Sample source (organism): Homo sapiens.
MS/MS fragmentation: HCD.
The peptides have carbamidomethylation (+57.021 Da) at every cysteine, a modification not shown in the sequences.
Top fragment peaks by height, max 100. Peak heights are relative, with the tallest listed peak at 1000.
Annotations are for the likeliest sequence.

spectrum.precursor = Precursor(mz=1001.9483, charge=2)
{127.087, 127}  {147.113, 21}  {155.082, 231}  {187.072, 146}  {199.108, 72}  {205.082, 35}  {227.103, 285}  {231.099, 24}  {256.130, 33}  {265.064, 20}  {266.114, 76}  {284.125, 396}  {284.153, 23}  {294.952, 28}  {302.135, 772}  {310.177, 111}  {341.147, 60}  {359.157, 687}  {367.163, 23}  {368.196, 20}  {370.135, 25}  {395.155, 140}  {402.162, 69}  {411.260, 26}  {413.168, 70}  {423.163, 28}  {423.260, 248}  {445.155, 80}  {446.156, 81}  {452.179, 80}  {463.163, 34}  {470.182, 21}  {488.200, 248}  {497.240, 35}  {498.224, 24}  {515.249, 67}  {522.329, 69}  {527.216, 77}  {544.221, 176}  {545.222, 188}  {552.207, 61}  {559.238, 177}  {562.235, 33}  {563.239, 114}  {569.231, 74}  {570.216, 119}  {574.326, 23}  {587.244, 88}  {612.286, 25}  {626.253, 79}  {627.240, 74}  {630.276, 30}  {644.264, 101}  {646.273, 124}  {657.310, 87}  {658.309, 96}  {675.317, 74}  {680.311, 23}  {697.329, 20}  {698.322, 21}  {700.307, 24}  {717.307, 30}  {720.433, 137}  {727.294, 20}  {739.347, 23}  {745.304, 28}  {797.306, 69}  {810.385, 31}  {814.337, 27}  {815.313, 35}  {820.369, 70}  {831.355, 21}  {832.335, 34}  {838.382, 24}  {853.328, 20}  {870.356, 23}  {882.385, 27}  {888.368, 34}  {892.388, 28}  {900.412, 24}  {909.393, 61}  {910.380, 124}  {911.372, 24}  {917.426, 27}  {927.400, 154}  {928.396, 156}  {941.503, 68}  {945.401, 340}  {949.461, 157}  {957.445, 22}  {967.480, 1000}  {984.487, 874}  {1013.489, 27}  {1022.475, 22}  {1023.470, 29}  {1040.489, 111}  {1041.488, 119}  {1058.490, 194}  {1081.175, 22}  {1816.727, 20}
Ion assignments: 205.082 (y2 +EG); 302.135 (y3 +P); 359.157 (y4 +G); 488.200 (y5 +E); 559.238 (y6 +A); 646.273 (y7 +S); 717.307 (y8 +A); 831.355 (y9 +N); 888.368 (y10 +G); 231.099 (b2 +TE); 402.162 (b4 +GN); 515.249 (b5 +I); 630.276 (b6 +D); 745.304 (b7 +D); 832.335 (b8 +S); 187.072 (y2-H2O); 284.125 (y3-H2O); 341.147 (y4-H2O); 870.356 (y10-H2O); 497.240 (b5-H2O); 498.224 (b5-NH3); 727.294 (b7-H2O); 815.313 (b8-NH3); 927.400 (b9-H2O); 928.396 (b9-NH3); 1040.489 (b10-H2O); 1041.488 (b10-NH3); 413.168 (internal EGPE)
Match: TEGNIDDSLIGGNASAEGPEG
Est. probability: 99%
PTMs: none; Molecular formula: C80H127N23O37; Mass error: +2.9 ppm; Share of listed intensity explained: 35%; Protein's organism: Homo sapiens; Observed mass: 2001.882 Da; Residues whose order the peaks leave open: T1-E2, G3-N4, L9-G11, E20-G21